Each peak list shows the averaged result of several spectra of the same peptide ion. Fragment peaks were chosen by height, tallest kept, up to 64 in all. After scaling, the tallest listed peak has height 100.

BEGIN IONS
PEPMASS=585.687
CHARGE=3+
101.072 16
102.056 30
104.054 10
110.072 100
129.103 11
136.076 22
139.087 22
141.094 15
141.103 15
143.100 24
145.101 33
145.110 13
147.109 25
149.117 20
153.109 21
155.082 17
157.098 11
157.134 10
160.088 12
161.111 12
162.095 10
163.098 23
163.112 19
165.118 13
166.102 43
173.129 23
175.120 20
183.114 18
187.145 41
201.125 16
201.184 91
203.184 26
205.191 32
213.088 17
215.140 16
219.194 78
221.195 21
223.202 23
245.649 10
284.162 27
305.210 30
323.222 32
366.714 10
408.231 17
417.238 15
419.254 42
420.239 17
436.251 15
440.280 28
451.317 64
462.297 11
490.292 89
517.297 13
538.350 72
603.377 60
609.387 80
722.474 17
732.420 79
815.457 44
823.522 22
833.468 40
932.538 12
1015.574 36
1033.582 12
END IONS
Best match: [iTRAQ8plex]-NALETVTIASK[iTRAQ8plex] 0.99
Modifications: an iTRAQ 8-plex tag on the N-terminus and an iTRAQ 8-plex tag on K11
Monoisotopic mass: 1754.0399 Da
Matched intensity: 40%
Bonds covered: 10 of 10
From protein: Large ribosomal subunit protein bL9 (rplI, P0A7R1)
Location: 73-83
Order taken from the database: none
Peak identities: 102.056 [immonium E] | 305.210 [whole tag] | 419.254 [b1] | 451.317 [y1] | 462.297 [a2] | 490.292 [b2] | 538.350 [y2] | 603.377 [b3] | 609.387 [y3] | 722.474 [y4] | 732.420 [b4] | 815.457 [b5-H2O] | 823.522 [y5] | 833.468 [b5] | 932.538 [b6] | 1015.574 [b7-H2O] | 1033.582 [b7]

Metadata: This one is from Escherichia coli. Precursor fragmentation: HCD.